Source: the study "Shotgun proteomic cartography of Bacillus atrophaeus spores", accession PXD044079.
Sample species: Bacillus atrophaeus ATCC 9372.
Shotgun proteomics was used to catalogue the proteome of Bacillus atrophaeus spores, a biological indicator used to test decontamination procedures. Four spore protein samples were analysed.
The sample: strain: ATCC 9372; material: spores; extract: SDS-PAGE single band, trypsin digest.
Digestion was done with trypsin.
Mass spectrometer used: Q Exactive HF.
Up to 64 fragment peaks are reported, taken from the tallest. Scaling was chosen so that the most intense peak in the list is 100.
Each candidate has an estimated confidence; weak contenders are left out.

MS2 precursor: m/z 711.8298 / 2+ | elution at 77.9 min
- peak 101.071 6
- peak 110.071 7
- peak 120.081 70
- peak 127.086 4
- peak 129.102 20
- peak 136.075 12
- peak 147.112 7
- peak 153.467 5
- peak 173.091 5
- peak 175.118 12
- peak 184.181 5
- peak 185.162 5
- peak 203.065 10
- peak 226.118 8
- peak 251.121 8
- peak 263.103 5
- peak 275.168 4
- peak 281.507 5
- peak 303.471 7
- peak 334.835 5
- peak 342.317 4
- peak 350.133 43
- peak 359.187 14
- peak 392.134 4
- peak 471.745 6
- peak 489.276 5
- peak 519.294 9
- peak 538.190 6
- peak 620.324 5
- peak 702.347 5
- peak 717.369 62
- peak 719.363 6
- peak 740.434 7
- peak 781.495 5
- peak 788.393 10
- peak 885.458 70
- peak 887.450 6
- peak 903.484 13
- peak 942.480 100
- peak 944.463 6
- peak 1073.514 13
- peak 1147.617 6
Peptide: SDFMGPAPMSQVR
Assignment confidence: 0.99
Formula: C60H95N17O19S2; Monoisotopic mass: 1421.6432 Da; Precursor mass error: +1.3 ppm; Intensity explained: 70%; Backbone bonds with an ion: 7 of 12; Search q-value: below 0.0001; Protein: succinate dehydrogenase (sdhB, A0ABM5LZN8); Residues: 172-184; Taxon: Bacillus atrophaeus; Precursor neutral mass: 1421.645 Da; Order not shown by the fragments: S1-D2, P6-A7, P8-M9, S10-V12
What each peak is: [(101.071, "imm. Q"), (120.081, "imm. F"), (175.118, "y(1)"), (203.065, "b(2)"), (226.118, "int GPA"), (263.103, "int DF"), (350.133, "b(3)"), (359.187, "y(6)++"), (471.745, "y(9)++"), (489.276, "y(4)"), (538.190, "b(5)"), (717.369, "y(6)"), (885.458, "y(8)"), (942.480, "y(9)"), (1073.514, "y(10)")]